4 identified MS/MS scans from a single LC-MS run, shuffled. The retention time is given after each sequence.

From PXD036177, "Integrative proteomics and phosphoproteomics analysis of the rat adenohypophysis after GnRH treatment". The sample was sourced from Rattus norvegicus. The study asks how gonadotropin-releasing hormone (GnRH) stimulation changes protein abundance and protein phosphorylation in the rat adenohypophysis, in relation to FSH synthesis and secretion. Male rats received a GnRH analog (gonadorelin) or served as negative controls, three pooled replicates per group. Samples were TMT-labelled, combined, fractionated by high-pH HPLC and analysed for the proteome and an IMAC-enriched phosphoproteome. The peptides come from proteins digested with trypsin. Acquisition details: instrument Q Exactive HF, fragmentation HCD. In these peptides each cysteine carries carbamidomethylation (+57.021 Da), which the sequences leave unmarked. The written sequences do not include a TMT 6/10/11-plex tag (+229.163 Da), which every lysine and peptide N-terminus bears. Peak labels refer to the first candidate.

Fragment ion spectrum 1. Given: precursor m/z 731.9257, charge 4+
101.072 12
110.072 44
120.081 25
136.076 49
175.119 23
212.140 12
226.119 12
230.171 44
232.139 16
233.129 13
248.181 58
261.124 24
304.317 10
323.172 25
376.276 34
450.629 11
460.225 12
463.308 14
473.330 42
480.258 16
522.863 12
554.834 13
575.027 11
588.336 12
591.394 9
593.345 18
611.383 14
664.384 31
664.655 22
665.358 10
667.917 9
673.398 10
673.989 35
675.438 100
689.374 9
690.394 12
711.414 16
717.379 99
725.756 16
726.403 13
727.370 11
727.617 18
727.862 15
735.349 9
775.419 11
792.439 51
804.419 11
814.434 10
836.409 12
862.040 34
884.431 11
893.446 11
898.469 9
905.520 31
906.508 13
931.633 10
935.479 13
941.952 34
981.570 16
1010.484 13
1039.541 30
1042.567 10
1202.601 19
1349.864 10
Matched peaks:
  376.276 y1 +K
  473.330 y2 +P
  931.633 y4 +TK
  522.863 y5(2+) +I
  591.394 y6(2+) +H
  1349.864 y8 +PA
  675.438 y8(2+)
  450.629 y8(3+)
  862.040 y11(2+) +PYI
  575.027 y11(3+)
  588.336 b3 +PNF
  717.379 b4 +E
  814.434 b5 +P
  1039.541 b7 +PQ
  1202.601 b8 +Y
  226.119 int(PQ)
  233.129 int(YP-CO)
  261.124 int(YP)
  323.172 int(PPQ)
  101.072 imm. Q
  110.072 imm. H
  120.081 imm. F
  136.076 imm. Y
  230.171 intact tag
Likeliest peptide: PNFEPPQYPYIPAHITKPK
P(correct): 99%
Retention time: 44.6 min

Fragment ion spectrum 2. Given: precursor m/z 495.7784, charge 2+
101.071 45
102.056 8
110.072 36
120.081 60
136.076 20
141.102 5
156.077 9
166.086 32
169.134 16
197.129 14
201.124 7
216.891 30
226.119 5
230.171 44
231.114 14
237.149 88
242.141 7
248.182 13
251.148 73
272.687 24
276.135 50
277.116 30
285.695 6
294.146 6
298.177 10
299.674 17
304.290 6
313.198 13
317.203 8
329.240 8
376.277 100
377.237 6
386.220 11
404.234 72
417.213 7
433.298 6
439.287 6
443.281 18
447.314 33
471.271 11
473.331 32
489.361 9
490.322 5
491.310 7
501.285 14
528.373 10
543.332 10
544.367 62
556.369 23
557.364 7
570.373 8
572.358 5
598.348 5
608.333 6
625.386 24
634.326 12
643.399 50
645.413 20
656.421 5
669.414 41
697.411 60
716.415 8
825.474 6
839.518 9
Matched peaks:
  166.086 y1 +F
  294.146 y2 +Q
  317.203 b1 +S
  404.234 b2 +S
  501.285 b3 +P
  598.348 b4 +P
  697.411 b5 +V
  825.474 b6 +Q
  276.135 y2-H2O
  277.116 y2-NH3
  386.220 b2-H2O
  669.414 a5
  101.071 imm. Q
  120.081 imm. F
  230.171 intact tag
Likeliest peptide: SSPPVQF
P(correct): 99%
Retention time: 37.7 min

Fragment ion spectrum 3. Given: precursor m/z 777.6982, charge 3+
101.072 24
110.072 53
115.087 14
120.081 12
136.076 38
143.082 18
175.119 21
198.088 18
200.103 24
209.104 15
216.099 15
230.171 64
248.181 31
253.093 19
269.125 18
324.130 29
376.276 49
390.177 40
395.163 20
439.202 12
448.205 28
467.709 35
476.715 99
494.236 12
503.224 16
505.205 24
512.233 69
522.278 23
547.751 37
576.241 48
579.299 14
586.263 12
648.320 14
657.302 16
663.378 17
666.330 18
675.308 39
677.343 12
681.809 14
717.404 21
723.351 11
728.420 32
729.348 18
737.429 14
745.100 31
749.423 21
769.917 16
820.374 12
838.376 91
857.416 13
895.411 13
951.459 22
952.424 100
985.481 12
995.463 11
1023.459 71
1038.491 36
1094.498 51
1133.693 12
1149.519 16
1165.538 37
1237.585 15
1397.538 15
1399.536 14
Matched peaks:
  390.177 y3 +HAY
  505.205 y4 +N[Deamidated]
  576.241 y5 +A
  675.308 y6 +V
  951.459 y8 +LY
  1038.491 y9 +S
  1237.585 y11 +AQ
  522.278 b2 +YE
  579.299 b3 +G
  666.330 b4 +S
  723.351 b5 +G
  838.376 b6 +D
  952.424 b8 +GG
  1023.459 b9 +A
  1094.498 b10 +A
  1165.538 b11 +A
  1149.519 y10-NH3
  648.320 b4-H2O
  820.374 b6-H2O
  995.463 a9
  115.087 int(AA-CO)
  143.082 int(AA)
  198.088 int(QS-H2O)
  200.103 int(AQ)
  209.104 int(HA)
  216.099 int(QS)
  253.093 int(N[Deamidated]H)
  324.130 int(AN[Deamidated]H)
  101.072 imm. Q
  110.072 imm. H
  136.076 imm. Y
  230.171 intact tag
Likeliest peptide: YEGSGDGGAAAQSLYVAN[Deamidated]HAY
P(correct): 99%
Retention time: 37.6 min

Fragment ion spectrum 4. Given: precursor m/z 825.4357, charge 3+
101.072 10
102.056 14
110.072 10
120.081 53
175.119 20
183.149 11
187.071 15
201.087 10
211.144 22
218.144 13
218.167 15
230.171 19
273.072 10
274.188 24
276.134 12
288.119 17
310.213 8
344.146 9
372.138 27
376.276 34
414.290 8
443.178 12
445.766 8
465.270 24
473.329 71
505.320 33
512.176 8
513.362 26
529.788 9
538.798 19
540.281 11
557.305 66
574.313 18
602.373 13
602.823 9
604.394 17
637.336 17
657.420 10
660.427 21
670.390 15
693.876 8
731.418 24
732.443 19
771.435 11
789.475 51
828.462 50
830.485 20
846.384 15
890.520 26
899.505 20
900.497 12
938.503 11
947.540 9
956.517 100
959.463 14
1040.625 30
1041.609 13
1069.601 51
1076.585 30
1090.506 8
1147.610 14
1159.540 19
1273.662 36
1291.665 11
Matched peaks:
  175.119 y1 +R
  274.188 y2 +V
  557.305 y5 +PGE
  670.390 y6 +L
  771.435 y7 +T
  828.462 y8 +G
  899.505 y9 +A
  956.517 y10 +G
  1069.601 y11 +L
  414.290 b2 +AI
  513.362 b3 +V
  660.427 b4 +F
  789.475 b5 +E
  890.520 b6 +T
  947.540 b7 +G
  1076.585 b8 +E
  1147.610 b9 +A
  1291.665 b11 +GS
  540.281 y5-NH3
  938.503 y10-H2O
  1273.662 b11-H2O
  183.149 int(LP-CO)
  187.071 int(GE)
  201.087 int(EA)
  211.144 int(LP)
  288.119 int(ETG)
  102.056 imm. E
  120.081 imm. F
  230.171 intact tag
Likeliest peptide: AIVFETGEAGSNLGAGTLPGEVR
P(correct): 90%
Retention time: 50.2 min